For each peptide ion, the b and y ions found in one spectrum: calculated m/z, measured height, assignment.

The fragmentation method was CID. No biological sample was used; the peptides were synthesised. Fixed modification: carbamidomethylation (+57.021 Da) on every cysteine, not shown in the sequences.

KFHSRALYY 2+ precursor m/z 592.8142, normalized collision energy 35
182.081 / 4 [y1]
276.171 / 6 [b2]
345.145 / 15 [y2]
364.204 / 6 [b6++]
413.230 / 6 [b3]
420.746 / 15 [b7++]
455.233 / 33 [y7++]
458.229 / 4 [y3]
502.277 / 100 [b8++]
529.266 / 33 [y4]
656.363 / 4 [b5]
685.367 / 4 [y5]
727.400 / 6 [b6]
772.399 / 24 [y6]
840.484 / 20 [b7]
909.458 / 37 [y7]
1003.547 / 4 [b8]
1056.526 / 20 [y8]

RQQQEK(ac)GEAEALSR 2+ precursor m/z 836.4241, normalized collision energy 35
262.151 / 5 [y2]
285.167 / 4 [b2]
375.235 / 5 [y3]
413.226 / 7 [b3]
416.712 / 2 [y8++]
446.272 / 70 [y4]
449.230 / 1 [b7++]
501.764 / 1 [y9++]
513.752 / 8 [b8++]
541.284 / 10 [b4]
549.270 / 9 [b9++]
566.286 / 1 [y10++]
575.315 / 8 [y5]
613.792 / 9 [b10++]
630.315 / 4 [y11++]
646.352 / 77 [y6]
649.310 / 7 [b11++]
670.327 / 61 [b5]
694.344 / 3 [y12++]
749.368 / 7 [b13++]
758.374 / 2 [y13++]
775.394 / 5 [y7]
832.416 / 1 [y8]
840.432 / 8 [b6]
897.454 / 14 [b7]
1002.521 / 67 [y9]
1026.496 / 100 [b8]
1097.533 / 23 [b9]
1131.564 / 13 [y10]
1226.576 / 90 [b10]
1259.623 / 9 [y11]
1297.613 / 28 [b11]
1387.681 / 8 [y12]
1410.697 / 16 [b12]
1497.729 / 24 [b13]
1515.740 / 27 [y13]

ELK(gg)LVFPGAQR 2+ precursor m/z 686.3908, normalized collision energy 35
243.134 / 3 [b2]
303.178 / 2 [y2]
374.215 / 2 [y3]
431.236 / 3 [y4]
444.259 / 1 [y8++]
485.272 / 23 [b3]
528.289 / 100 [y5]
535.306 / 2 [b9++]
565.327 / 36 [y9++]
598.356 / 8 [b4]
599.335 / 4 [b10++]
621.870 / 5 [y10++]
675.357 / 68 [y6]
697.424 / 12 [b5]
774.426 / 44 [y7]
844.493 / 24 [b6]
887.510 / 40 [y8]
941.545 / 1 [b7]
998.567 / 1 [b8]
1069.604 / 1 [b9]
1129.648 / 2 [y9]
1197.663 / 3 [b10]

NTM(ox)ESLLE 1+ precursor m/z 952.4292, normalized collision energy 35
363.133 / 3 [b3]
492.176 / 12 [b4]
579.208 / 9 [b5]
590.303 / 7 [y5]
692.292 / 51 [b6]
737.339 / 8 [y6]
805.376 / 100 [b7]
838.386 / 3 [y7]

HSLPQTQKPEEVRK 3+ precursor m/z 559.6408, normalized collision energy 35
225.098 / 15 [b2]
282.150 / 2 [b5++]
303.214 / 2 [y2]
330.687 / 1 [y5++]
332.674 / 2 [b6++]
338.182 / 12 [b3]
379.214 / 22 [y6++]
396.704 / 1 [b7++]
402.282 / 26 [y3]
435.235 / 2 [b4]
443.261 / 17 [y7++]
460.751 / 2 [b8++]
507.291 / 3 [y8++]
509.277 / 2 [b9++]
531.325 / 11 [y4]
563.294 / 3 [b5]
621.844 / 2 [y10++]
638.320 / 15 [b11++]
660.367 / 3 [y5]
664.341 / 4 [b6]
670.370 / 37 [y11++]
687.854 / 2 [b12++]
726.912 / 49 [y12++]
757.420 / 100 [y6]
765.905 / 10 [b13++]
770.428 / 73 [y13++]
792.400 / 28 [b7]
885.515 / 9 [y7]
920.495 / 5 [b8]
1013.574 / 2 [y8]
1114.621 / 1 [y9]

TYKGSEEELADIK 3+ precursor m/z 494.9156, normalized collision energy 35
147.113 / 3 [y1]
197.110 / 2 [b3++]
225.621 / 2 [b4++]
260.197 / 64 [y2]
265.118 / 16 [b2]
280.176 / 12 [y5++]
333.658 / 13 [b6++]
344.697 / 4 [y6++]
375.224 / 29 [y3]
393.213 / 7 [b3]
398.180 / 48 [b7++]
409.219 / 8 [y7++]
446.261 / 100 [y4]
450.235 / 3 [b4]
462.701 / 56 [b8++]
473.740 / 4 [y8++]
519.243 / 40 [b9++]
537.267 / 8 [b5]
545.767 / 7 [y10++]
554.761 / 13 [b10++]
559.345 / 87 [y5]
609.814 / 72 [y11++]
612.275 / 72 [b11++]
666.309 / 24 [b6]
668.817 / 5 [b12++]
688.388 / 43 [y6]
691.346 / 17 [y12++]
795.352 / 21 [b7]
817.430 / 12 [y7]
924.395 / 30 [b8]

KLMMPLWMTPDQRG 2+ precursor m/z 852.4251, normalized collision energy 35
360.199 / 42 [y3]
373.227 / 3 [b3]
475.226 / 1 [y4]
504.267 / 18 [b4]
552.269 / 1 [y9++]
566.789 / 9 [b9++]
572.279 / 18 [y5]
600.795 / 3 [y10++]
601.320 / 3 [b5]
666.315 / 3 [y11++]
672.829 / 3 [b11++]
673.326 / 20 [y6]
714.404 / 8 [b6]
731.836 / 2 [y12++]
736.859 / 3 [b12++]
788.378 / 6 [y13++]
804.367 / 22 [y7]
814.909 / 20 [b13++]
900.483 / 12 [b7]
990.446 / 22 [y8]
1031.524 / 11 [b8]
1103.530 / 5 [y9]
1132.572 / 16 [b9]
1200.583 / 100 [y10]
1229.624 / 1 [b10]
1331.624 / 12 [y11]
1344.651 / 47 [b11]
1462.664 / 12 [y12]
1575.748 / 5 [y13]

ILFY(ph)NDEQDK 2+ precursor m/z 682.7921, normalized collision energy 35
227.175 / 11 [b2]
262.140 / 3 [y2]
374.244 / 3 [b3]
374.659 / 1 [y6++]
390.198 / 3 [y3]
496.174 / 1 [y7++]
519.241 / 6 [y4]
569.708 / 100 [y8++]
617.273 / 10 [b4]
626.250 / 27 [y9++]
634.268 / 12 [y5]
731.316 / 4 [b5]
748.311 / 12 [y6]
846.343 / 4 [b6]
975.386 / 4 [b7]
991.340 / 24 [y7]
1103.444 / 3 [b8]
1138.409 / 81 [y8]
1218.471 / 6 [b9]
1251.493 / 3 [y9]

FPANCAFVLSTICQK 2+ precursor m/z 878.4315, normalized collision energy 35
316.166 / 3 [b3]
425.229 / 2 [y7++]
430.208 / 9 [b4]
435.202 / 26 [y3]
548.286 / 14 [y4]
590.239 / 8 [b5]
649.334 / 23 [y5]
661.276 / 13 [b6]
720.852 / 4 [y12++]
736.366 / 77 [y6]
756.371 / 3 [y13++]
804.897 / 28 [y14++]
808.345 / 11 [b7]
849.450 / 100 [y7]
907.413 / 15 [b8]
948.518 / 56 [y8]
1020.497 / 24 [b9]
1095.587 / 56 [y9]
1107.529 / 4 [b10]
1166.624 / 47 [y10]
1208.577 / 4 [b11]
1321.661 / 7 [b12]
1326.654 / 29 [y11]
1440.697 / 17 [y12]
1481.692 / 3 [b13]
1511.734 / 16 [y13]
1609.750 / 5 [b14]

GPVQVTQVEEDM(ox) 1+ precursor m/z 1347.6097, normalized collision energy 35
481.277 / 8 [b5]
539.165 / 13 [y4]
582.325 / 10 [b6]
638.234 / 4 [y5]
710.383 / 19 [b7]
766.292 / 10 [y6]
809.452 / 70 [b8]
867.340 / 26 [y7]
938.494 / 29 [b9]
966.408 / 6 [y8]
1067.537 / 39 [b10]
1094.467 / 12 [y9]
1182.564 / 100 [b11]
1290.588 / 2 [y11]

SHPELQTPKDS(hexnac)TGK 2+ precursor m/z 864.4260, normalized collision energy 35
752.380 / 4 [y12++]
762.862 / 100 [b12++]
793.384 / 1 [b7]
1133.559 / 1 [b10]
1524.718 / 4 [b12]

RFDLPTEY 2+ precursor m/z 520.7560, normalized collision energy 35
182.081 / 47 [y1]
311.124 / 6 [y2]
315.174 / 2 [b5++]
365.698 / 3 [b6++]
412.171 / 2 [y3]
419.204 / 4 [b3]
430.219 / 23 [b7++]
509.224 / 34 [y4]
532.288 / 39 [b4]
622.308 / 1 [y5]
629.341 / 2 [b5]
730.388 / 20 [b6]
859.431 / 100 [b7]

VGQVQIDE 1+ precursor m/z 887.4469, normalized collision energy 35
263.087 / 1 [y2]
285.156 / 9 [b3]
376.171 / 1 [y3]
384.224 / 13 [b4]
504.230 / 24 [y4]
512.283 / 32 [b5]
603.298 / 11 [y5]
625.367 / 100 [b6]
731.357 / 6 [y6]
740.394 / 88 [b7]
788.378 / 3 [y7]

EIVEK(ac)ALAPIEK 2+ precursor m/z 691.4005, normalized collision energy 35
243.134 / 1 [b2]
276.155 / 1 [y2]
342.202 / 1 [b3]
371.229 / 1 [y7++]
456.282 / 1 [y8++]
471.245 / 2 [b4]
486.292 / 100 [y4]
520.803 / 5 [y9++]
557.329 / 43 [y5]
570.337 / 13 [y10++]
626.879 / 1 [y11++]
641.350 / 7 [b5]
670.413 / 14 [y6]
712.388 / 7 [b6]
741.451 / 19 [y7]
825.472 / 27 [b7]
896.509 / 66 [b8]
911.556 / 6 [y8]
1040.599 / 9 [y9]
1106.646 / 4 [b10]
1139.667 / 6 [y10]
1235.688 / 7 [b11]